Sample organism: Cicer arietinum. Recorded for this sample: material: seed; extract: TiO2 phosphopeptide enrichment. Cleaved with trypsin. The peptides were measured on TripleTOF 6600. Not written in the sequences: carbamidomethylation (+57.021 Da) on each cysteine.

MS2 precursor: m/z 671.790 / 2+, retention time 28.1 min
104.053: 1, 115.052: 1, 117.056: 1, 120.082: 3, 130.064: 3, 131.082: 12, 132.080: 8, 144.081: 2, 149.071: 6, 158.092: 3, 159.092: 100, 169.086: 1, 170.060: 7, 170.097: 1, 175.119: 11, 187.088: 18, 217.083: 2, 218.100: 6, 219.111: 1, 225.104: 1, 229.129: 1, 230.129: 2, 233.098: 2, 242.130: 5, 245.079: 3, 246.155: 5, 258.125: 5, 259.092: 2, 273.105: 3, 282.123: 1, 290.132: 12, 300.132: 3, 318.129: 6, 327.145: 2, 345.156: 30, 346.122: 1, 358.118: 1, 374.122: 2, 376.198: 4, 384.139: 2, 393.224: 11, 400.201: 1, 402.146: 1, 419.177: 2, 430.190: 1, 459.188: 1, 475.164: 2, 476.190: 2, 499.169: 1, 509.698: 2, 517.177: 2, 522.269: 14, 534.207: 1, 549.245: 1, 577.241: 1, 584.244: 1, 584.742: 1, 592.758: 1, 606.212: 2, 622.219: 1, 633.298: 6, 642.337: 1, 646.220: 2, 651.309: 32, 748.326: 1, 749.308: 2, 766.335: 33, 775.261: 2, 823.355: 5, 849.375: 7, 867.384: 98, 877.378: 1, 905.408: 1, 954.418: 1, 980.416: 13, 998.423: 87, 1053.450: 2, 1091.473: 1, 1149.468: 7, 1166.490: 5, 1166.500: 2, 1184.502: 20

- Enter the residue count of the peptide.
  It has 11 residues.

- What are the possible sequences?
  1. SAWMTDEEFAR - 99%

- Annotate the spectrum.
  175.12 [y1] | 246.16 [y2] | 393.22 [y3] | 522.27 [y4] | 651.31 [y5] | 766.34 [y6] | 867.38 [y7] | 998.42 [y8] | 1184.50 [y9] | 592.76 [y9(2+)] | 345.16 [b3] | 476.19 [b4] | 577.24 [b5] | 158.09 [y1-NH3] | 229.13 [y2-NH3] | 376.20 [y3-NH3] | 633.30 [y5-H2O] | 748.33 [y6-H2O] | 749.31 [y6-NH3] | 849.38 [y7-H2O] | 980.42 [y8-H2O] | 1166.49 [y9-H2O] | 584.24 [y9-NH3(2+)] | 327.15 [b3-H2O] | 131.08 [a2] | 549.25 [a5] | 217.08 [internal-TD] | 219.11 [internal-FA] | 230.13 [internal-AW-CO] | 245.08 [internal-DE] | 258.13 [internal-AW] | 259.09 [internal-EE] | 290.13 [internal-WM-CO] | 318.13 [internal-WM] | 346.12 [internal-TDE] | 374.12 [internal-DEE] | 419.18 [internal-WMT] | 475.16 [internal-TDEE] | 104.05 [imm. M] | 120.08 [imm. F] | 159.09 [imm. W] | 584.74 [y9-NH3(2+) M+1]